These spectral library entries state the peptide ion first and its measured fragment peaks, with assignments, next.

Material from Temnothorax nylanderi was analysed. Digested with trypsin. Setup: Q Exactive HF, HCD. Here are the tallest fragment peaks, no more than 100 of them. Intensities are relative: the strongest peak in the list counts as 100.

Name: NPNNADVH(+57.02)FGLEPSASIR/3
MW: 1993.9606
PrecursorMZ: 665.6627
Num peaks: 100
158.092 5 y1-17
159.113 12
160.043 20
167.094 54
171.076 7
173.093 11
175.119 20 y1
176.020 12
178.053 100
184.108 12 a2
185.093 5
186.124 10
187.043 6
187.108 13
195.076 25 b2-17
198.088 9
203.140 13
210.026 41
212.103 18 b2
215.140 5
216.098 9
227.102 13
228.134 11
228.247 8
228.279 12
243.135 6
244.064 11
260.041 11
262.080 16
267.110 6
278.051 13
286.176 11
288.203 6 y2
291.110 7
292.092 17
294.154 10
309.120 9 b3-17
315.683 31 y6(2+)
326.142 5 b3
327.131 8
342.159 6
357.177 10
364.125 7
375.235 5 y3
403.183 10
443.179 12
446.272 8 y4
533.305 18 y5
592.205 5
594.262 7
613.330 4 y6-17
627.646 11 y17(3+)
628.303 6
630.358 93 y6
635.830 26 y11(2+)
641.306 8
648.636 15
654.312 18
672.440 7
685.363 21 y12(2+)
688.397 5
691.279 7
708.312 5
741.362 8
742.881 9 y13(2+)
759.401 18 y7
773.487 13
778.397 12 y14(2+)
802.435 5
818.398 6
826.903 5 y15-17(2+)
834.440 6
835.423 25 y15(2+)
844.525 24
855.390 5
861.436 8
872.487 9 y8
883.936 7 y16-17(2+)
884.425 6
886.368 7
892.441 19 y16(2+)
898.429 6
903.478 15
915.567 14
929.506 59 y9
932.477 13
986.606 14
1032.526 12
1033.542 5
1045.546 5
1047.461 6
1048.456 7 b9-18
1076.576 54 y10
1078.568 6
1112.457 4
1115.652 13
1129.487 7
1145.621 10
1160.516 6
1270.650 11 y11
Probability correct: 0.90

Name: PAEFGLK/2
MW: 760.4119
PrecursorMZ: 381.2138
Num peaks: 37
84.081 5 immonium K-17
86.097 5 immonium L/I
118.999 6
120.081 1 immonium F
129.102 5 y1-18
130.086 5 y1-17
141.102 7 a2
147.113 6 y1
150.971 3
160.943 3
169.098 4 b2
185.951 3
186.959 4
201.088 1
202.971 2
203.962 5
204.969 6
218.931 9
228.259 4
246.921 3
247.929 3
249.897 1
250.901 2
260.197 2 y2
262.937 4
264.933 1
289.940 1
298.139 3 b3
317.218 2 y3
336.867 1
336.920 27
337.930 100
405.177 2 internal AEFG
464.287 4 y4
575.320 1 y5-18
593.326 3 y5
664.368 10 y6
Probability correct: 0.99

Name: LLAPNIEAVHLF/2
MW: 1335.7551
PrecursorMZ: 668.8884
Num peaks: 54
139.130 4
141.103 8
147.113 10
158.043 4
159.093 16
170.060 6
175.119 7
178.054 14
199.181 87 a2
200.139 4
210.025 7
211.145 4
212.103 33 internal PN
223.157 5 internal HL-28
226.097 22
227.176 100 b2
228.265 31
233.166 10
237.136 4 internal VH
251.150 22 internal HL
279.171 16 y2
280.167 7
283.138 5 internal APN
298.212 9 b3
308.172 9 internal AVH
325.189 11 internal PNI
341.022 7
381.202 28
416.229 30 y3
416.717 5
437.208 13
437.747 9
454.231 14 internal PNIE
515.298 7 y4
520.287 30 y9(2+)
525.269 21 internal PNIEA
526.264 5
550.299 14
586.343 13 y5
615.268 4
624.335 19 internal PNIEAV
631.281 6
663.390 5
695.370 9
715.377 20 y6
733.405 5
761.393 29
828.461 11 y7
874.477 16
942.508 20 y8
945.518 8
1039.552 29 y9
1110.596 12 y10
1258.739 5
Probability correct: 0.99

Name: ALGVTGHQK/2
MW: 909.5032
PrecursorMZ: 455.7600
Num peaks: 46
101.071 6 immonium Q
102.523 4
110.072 17 immonium H
115.021 5
120.081 10
120.920 5
129.102 32 y1-18
130.086 5 y1-17
131.512 6
147.114 12 y1
157.098 7 internal GV
157.134 100 a2
160.044 11
175.120 11
178.054 21
185.129 30 b2
210.026 13
212.021 8
226.122 6
228.274 22
229.053 8
237.122 5
242.151 20 b3
244.166 34
246.079 25
250.019 11
258.145 11 y2-17
274.188 12
275.173 10 y2
283.164 6
295.596 5
296.139 6 internal TGH
412.230 10 y3
420.239 7 y8(2+)
424.230 7
434.216 5
437.009 6
452.227 11 y4-17
469.250 13 y4
565.323 5
570.301 42 y5
580.284 13
581.272 6
669.371 7 y6
709.367 5 y7-17
726.390 63 y7
Probability correct: 0.99

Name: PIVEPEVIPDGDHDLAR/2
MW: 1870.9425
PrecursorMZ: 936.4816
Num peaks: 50
175.119 12 y1
177.142 4
178.054 31
183.149 75 a2
201.123 5 internal VE-28
210.026 13
211.144 80 b2
226.118 6
227.103 17 internal EP
228.253 25
228.285 12
229.119 8 internal VE
247.175 5
257.193 4
309.147 4
310.213 40 b3
310.936 5
326.171 28 internal VEP
359.241 14 y3
384.149 5
409.213 7
411.262 20 a4
437.206 4
438.925 5
439.255 45 b4
455.219 8
499.226 5
554.282 7
568.294 7
604.319 6
611.323 33 y5
717.357 10 y13(2+)
764.426 10 b7
783.375 35 y7
877.503 5 b8
978.449 7
995.203 4
995.454 96 y9
997.475 10
1108.539 32 y10
1188.026 5
1207.608 15 y11
1358.469 9
1415.716 5
1428.012 5
1433.701 100 y13
1545.692 6
1562.757 14 y14
1661.820 10 y15
1740.724 6
Probability correct: 0.99